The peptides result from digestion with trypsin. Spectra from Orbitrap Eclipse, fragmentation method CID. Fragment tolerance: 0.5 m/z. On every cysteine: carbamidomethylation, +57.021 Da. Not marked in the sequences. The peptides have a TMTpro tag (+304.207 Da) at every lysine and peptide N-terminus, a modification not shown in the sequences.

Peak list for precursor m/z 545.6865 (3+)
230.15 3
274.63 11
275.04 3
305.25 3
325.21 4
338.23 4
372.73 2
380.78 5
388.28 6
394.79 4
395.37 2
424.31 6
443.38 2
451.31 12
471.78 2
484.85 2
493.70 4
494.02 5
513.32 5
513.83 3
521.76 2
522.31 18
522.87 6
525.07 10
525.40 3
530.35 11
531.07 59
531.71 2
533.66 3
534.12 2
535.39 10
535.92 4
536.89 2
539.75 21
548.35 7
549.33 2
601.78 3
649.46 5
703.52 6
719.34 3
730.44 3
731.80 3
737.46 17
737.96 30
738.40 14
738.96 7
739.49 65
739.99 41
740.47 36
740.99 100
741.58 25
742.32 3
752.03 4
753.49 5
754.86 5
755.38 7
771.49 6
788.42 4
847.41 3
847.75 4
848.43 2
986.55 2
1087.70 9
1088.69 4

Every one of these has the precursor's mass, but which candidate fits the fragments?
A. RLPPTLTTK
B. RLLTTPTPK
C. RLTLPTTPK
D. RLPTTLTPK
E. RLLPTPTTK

(C)
Matched b and y ions per candidate: 2 for A, 13 for B, 15 for C, 9 for D and 3 for E.

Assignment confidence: 99%
Annotated peaks: y2++ 274.63 | b4++ 394.79 | y5++ 424.31 | b5++ 443.38 | y1+ 451.31 | b6++ 494.02 | y7-H2O++ 522.31 | y2-H2O+ 530.35 | y7++ 531.07 | b7-H2O++ 535.39 | prec-H2O+++ 539.75 | y2+ 548.35 | y2+ isotope 549.33 | y3+ 649.46 | b4+ 788.42 | y5+ 847.41 | b6+ 986.55 | b7+ 1087.70 | b7+ isotope 1088.69